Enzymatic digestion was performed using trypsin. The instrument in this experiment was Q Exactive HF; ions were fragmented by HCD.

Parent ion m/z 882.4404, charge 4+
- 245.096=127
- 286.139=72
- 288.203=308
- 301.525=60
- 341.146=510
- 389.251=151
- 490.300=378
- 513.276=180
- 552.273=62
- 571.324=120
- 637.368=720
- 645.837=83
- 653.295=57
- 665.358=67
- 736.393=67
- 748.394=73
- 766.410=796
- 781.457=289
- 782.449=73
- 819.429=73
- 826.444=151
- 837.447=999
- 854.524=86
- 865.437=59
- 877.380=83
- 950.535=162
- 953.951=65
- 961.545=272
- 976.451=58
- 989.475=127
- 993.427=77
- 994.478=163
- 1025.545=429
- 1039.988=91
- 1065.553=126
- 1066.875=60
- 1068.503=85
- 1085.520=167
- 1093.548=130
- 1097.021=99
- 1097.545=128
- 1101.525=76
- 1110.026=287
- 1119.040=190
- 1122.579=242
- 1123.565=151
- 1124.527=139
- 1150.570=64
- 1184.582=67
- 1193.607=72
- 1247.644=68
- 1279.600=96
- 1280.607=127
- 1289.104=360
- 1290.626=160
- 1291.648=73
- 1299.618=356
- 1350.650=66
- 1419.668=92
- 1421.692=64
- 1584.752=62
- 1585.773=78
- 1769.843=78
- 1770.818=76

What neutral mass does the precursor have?
With 1.00728 as the proton mass, (m/z − 1.00728) × 4 = 3525.732 Da.

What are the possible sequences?
ALEAGRIDGSDVDWVNAHATGTPAGDLAEFTTLR
How sure: 0.99

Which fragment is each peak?
837.447 y7, 766.410 y6, 637.368 y5, 341.146 internal-PAGD, 490.300 y4, 1289.104 b26²⁺, 1299.618 b13, 288.203 y2, 1110.026 b22-H2O²⁺, 1122.579 y10, 1119.040 b22²⁺, 1085.520 b11, 950.535 y8, 826.444 b8, 389.251 y3, 989.475 b19²⁺, 1065.553 y9, 1039.988 b20²⁺, 1068.503 b21²⁺, 645.837 y12²⁺, 1769.843 b17, 819.429 y7-H2O, 748.394 y6-H2O, 286.139 internal-IDG, 1193.607 y11, 1184.582 b12, 953.951 b18²⁺, 1584.752 b15

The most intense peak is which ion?
For m/z 837.447, the assignment is y7: the last 7 residues (AEFTTLR), charge 1+.

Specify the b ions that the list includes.
b8, b11, b12, b13, b15, b17, b18, b19, b20, b21, b22 and b26.

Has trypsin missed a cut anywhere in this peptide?
1, on the C-terminal side of R6.